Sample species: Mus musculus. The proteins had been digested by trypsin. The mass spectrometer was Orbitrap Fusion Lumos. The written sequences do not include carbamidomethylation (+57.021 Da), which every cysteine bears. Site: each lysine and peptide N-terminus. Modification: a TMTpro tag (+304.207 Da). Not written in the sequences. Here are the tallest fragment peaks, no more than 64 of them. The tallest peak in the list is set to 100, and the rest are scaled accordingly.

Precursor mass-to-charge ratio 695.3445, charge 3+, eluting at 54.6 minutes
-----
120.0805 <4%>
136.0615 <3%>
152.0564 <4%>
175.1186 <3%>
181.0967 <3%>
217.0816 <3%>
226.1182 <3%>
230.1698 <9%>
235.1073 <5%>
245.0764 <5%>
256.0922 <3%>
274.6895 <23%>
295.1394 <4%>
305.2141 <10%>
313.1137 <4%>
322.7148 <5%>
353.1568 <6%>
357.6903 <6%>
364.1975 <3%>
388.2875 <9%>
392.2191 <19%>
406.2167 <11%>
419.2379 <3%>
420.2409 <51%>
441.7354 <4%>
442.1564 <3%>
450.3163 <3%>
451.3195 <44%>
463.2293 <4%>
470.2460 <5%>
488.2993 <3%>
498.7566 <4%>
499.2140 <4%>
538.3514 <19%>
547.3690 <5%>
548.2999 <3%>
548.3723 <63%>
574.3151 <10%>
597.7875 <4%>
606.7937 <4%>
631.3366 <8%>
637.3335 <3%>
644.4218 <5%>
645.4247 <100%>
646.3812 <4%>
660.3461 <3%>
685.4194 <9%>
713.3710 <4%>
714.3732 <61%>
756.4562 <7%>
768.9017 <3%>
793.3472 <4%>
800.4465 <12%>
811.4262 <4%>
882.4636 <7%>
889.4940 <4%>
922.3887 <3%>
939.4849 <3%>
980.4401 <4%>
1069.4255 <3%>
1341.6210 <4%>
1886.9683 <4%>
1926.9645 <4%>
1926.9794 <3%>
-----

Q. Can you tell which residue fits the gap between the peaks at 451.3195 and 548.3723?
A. The gap equals 97.0528 and corresponds to proline (P), which has a residue mass of 97.0528.

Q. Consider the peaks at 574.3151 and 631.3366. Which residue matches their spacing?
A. The spacing of 57.0215 matches glycine (G), whose residue mass is 57.0215.

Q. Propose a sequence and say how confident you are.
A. DPGGT[Phospho]PAGGTDEPPK (prob. 0.99)

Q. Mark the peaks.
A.
645.4247 y3
548.3723 y2
714.3732 b5-H3PO4
420.2409 b1
451.3195 y1
274.6895 y2^2
305.2141 tag ion
574.3151 b3
631.3366 b4
882.4636 b7-H3PO4
756.4562 y4-H2O
245.0764 internal DE
1341.6210 b12-H3PO4
811.4262 b6-H3PO4
889.4940 y5
499.2140 internal PAGGTD
980.4401 b7
939.4849 b8-H3PO4
217.0816 internal TD
226.1182 internal PAG

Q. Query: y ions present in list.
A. y1, y2, y3 and y5.

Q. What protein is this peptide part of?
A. B-cell CLL/lymphoma 7 protein family member C (Bcl7c, O08664), residues 148 to 162.